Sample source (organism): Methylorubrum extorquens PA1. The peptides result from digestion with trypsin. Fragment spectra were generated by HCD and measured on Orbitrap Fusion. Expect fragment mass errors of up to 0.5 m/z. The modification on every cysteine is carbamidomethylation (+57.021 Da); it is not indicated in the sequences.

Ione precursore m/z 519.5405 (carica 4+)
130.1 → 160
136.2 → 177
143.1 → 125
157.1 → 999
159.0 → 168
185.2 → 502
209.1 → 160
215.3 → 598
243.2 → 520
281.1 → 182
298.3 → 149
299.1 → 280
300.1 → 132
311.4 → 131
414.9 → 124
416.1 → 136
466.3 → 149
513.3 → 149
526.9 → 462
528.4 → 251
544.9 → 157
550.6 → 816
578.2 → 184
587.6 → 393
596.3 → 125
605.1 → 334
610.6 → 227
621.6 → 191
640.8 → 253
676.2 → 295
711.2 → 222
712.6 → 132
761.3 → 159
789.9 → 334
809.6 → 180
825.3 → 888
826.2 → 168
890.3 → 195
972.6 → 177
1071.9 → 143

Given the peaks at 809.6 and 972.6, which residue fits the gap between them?
Observed difference: 163.0. Matching residue: tyrosine (Y). Residue mass: 163.1.

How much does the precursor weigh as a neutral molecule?
2074.133 Da, the result of (m/z minus 1.00728) times 4.

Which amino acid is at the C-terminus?
It is arginine (R).

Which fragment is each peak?
621.6  y5
311.4  y5++
809.6  y7
972.6  y8
1071.9  y9
605.1  y10++
640.8  y11++
676.2  y12++
761.3  y14++
789.9  y15++
526.9  y15+++
825.3  y16++
550.6  y16+++
185.2  b2
298.3  b3
157.1  a2 or y1-H2O
136.2  immonium Y

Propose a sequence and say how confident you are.
#1 AILEAGGLAAHVYTSPHLVR, 99%

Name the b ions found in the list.
b2 and b3.

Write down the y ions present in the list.
y5, y7, y8, y9, y10, y11, y12, y14, y15 and y16.

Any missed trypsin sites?
None.